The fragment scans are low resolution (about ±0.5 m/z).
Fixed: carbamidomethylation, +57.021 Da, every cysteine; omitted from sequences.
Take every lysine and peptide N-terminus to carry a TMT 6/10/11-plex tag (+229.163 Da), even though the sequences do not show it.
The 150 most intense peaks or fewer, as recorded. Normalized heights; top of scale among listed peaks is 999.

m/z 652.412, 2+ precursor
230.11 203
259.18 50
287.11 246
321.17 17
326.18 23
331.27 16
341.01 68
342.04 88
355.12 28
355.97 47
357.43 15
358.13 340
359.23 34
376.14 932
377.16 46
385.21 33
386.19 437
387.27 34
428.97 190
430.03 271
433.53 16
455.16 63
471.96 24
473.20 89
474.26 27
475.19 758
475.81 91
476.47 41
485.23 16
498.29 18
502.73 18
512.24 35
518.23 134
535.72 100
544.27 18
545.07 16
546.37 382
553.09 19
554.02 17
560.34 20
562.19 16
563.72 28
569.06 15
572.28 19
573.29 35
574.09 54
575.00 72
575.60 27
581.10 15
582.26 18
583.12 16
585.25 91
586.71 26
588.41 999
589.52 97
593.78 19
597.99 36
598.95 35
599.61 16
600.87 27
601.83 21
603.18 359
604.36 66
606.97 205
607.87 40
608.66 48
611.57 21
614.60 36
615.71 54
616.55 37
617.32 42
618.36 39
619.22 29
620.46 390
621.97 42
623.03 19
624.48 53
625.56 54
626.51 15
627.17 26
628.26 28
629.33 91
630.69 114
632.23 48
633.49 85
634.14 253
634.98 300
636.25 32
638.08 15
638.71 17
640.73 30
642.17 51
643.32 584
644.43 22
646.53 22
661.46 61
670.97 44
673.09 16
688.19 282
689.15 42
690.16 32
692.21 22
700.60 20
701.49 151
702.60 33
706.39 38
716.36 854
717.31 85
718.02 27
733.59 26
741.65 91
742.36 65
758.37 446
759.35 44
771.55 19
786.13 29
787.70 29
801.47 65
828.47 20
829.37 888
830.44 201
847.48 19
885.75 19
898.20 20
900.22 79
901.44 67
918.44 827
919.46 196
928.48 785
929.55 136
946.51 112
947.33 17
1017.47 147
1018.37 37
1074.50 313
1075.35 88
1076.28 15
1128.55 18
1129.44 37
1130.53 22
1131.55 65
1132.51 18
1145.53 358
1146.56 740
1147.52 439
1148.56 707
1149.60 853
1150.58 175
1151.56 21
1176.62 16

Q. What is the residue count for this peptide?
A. Peptide length = 8 residues.

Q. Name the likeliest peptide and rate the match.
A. GVCGIIVK (confidence 0.99)

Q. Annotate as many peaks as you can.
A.
mz,ion
376.14,y1
475.19,y2
588.41,y3
701.49,y4
758.37,y5
918.44,y6
1017.47,y7
287.11,b1
386.19,b2
603.18,b4
716.36,b5
829.37,b6
928.48,b7
585.25,b4-H2O
259.18,a1
358.13,a2
518.23,a3
643.32,p-H2O^2+
377.16,y1 isotope
387.27,b2 isotope
589.52,y3 isotope
604.36,b4 isotope
702.60,y4 isotope
717.31,b5 isotope
759.35,y5 isotope
830.44,b6 isotope
919.46,y6 isotope
929.55,b7 isotope
1018.37,y7 isotope